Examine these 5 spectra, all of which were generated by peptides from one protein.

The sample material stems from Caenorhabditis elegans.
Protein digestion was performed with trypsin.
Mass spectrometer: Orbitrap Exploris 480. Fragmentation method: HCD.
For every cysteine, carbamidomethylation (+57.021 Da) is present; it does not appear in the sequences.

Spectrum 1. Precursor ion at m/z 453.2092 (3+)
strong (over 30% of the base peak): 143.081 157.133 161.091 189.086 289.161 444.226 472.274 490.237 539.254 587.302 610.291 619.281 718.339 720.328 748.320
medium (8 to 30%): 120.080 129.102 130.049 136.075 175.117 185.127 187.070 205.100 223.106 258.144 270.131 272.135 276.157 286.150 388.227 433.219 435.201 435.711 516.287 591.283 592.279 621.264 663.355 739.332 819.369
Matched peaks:
175.117,y1
289.161,y2
539.254,y4
270.131,y4++
610.291,y5
739.332,y6
286.150,b2
433.219,b3
490.237,b4
619.281,b5
748.320,b6
819.369,b7
272.135,y2-NH3
435.201,y3-NH3
592.279,y5-H2O
591.283,a5
720.328,a6
187.070,internal GE
120.080,immonium F
136.075,immonium Y
First choice: REFGEEASYNR (99%)

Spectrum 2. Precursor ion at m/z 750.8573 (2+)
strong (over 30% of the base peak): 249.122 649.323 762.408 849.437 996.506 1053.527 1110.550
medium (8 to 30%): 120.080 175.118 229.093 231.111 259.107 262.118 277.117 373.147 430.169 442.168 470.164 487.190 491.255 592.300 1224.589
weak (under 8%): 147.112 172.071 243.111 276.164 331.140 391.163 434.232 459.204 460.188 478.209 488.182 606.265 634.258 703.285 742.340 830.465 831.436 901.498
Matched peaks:
175.118,y1
276.164,y2
434.232,y4
491.255,y5
592.300,y6
649.323,y7
762.408,y8
849.437,y9
996.506,y10
1053.527,y11
1110.550,y12
1224.589,y13
277.117,b2
391.163,b3
259.107,b2-H2O
373.147,b3-H2O
430.169,b4-H2O
487.190,b5-H2O
634.258,b6-H2O
249.122,a2
742.340,parent-NH3++
172.071,internal NG
229.093,internal NGG
262.118,internal FN
120.080,immonium F
First choice: EFNGGFSLGTGSATR (99%)

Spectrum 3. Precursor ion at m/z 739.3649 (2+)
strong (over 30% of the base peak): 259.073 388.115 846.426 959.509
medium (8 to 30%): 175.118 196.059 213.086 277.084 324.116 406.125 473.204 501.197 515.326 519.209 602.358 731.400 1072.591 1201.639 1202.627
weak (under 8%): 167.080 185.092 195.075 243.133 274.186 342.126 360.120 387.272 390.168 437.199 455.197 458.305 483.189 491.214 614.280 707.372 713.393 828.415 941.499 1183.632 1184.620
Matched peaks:
175.118,y1
274.186,y2
387.272,y3
458.305,y4
515.326,y5
602.358,y6
731.400,y7
846.426,y8
959.509,y9
1072.591,y10
1201.639,y11
277.084,b2
406.125,b3
519.209,b4
713.393,y7-H2O
828.415,y8-H2O
941.499,y9-H2O
1183.632,y11-H2O
213.086,b2-CH4SO
259.073,b2-H2O
342.126,b3-CH4SO
388.115,b3-H2O
501.197,b4-H2O
614.280,b5-H2O
491.214,a4
243.133,internal EL
390.168,internal M(+15.99)EL
First choice: EM(+15.99)ELIDESGALVR (99%)

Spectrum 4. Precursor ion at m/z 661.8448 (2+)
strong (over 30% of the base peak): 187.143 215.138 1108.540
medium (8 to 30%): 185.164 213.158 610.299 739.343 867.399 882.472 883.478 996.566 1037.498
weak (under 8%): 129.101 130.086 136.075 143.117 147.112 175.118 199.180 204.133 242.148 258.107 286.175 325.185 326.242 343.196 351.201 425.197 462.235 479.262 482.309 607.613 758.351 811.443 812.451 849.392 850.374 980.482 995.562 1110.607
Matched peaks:
147.112,y1
204.133,y2
351.201,y3
479.262,y4
610.299,y5
739.343,y6
867.399,y7
980.482,y8
1037.498,y9
1108.540,y10
215.138,b2
286.175,b3
343.196,b4
129.101,y1-H2O
130.086,y1-NH3
462.235,y4-NH3
849.392,y7-H2O
850.374,y7-NH3
425.197,y7-H2O++
325.185,b4-H2O
187.143,a2
242.148,internal LQ
258.107,internal QE
First choice: TIAGLQEMQFGK (99%)

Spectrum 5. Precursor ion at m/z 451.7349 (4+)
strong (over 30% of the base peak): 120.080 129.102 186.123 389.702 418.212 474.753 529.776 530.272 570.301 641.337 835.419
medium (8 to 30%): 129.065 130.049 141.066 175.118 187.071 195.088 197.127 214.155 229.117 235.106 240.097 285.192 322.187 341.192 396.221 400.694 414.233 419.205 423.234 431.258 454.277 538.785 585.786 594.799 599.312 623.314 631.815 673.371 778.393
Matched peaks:
175.118,y1
322.187,y2
423.234,y3
570.301,y4
641.337,y5
778.393,y6
389.702,y6++
835.419,y7
418.212,y7++
474.753,y8++
538.785,y9++
631.815,y11++
186.123,b2
285.192,b3
414.233,b4
599.312,b6
529.776,y9-H2O++
530.272,y9-NH3++
396.221,b4-H2O
187.071,internal GE
195.088,internal GH
229.117,internal VE
120.080,immonium F
First choice: GKVEQGEQLGHAFTFR (99%)

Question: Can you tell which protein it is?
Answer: Probable replication factor A 73 kDa subunit (rpa-1, Q19537).

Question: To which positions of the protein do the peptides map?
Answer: GKVEQGEQLGHAFTFR (48-63), REFGEEASYNR (186-196), EMELIDESGALVR (382-394), EFNGGFSLGTGSATR (424-438), TIAGLQEMQFGK (480-491).

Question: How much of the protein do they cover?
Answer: 10% (67 of 655 residues).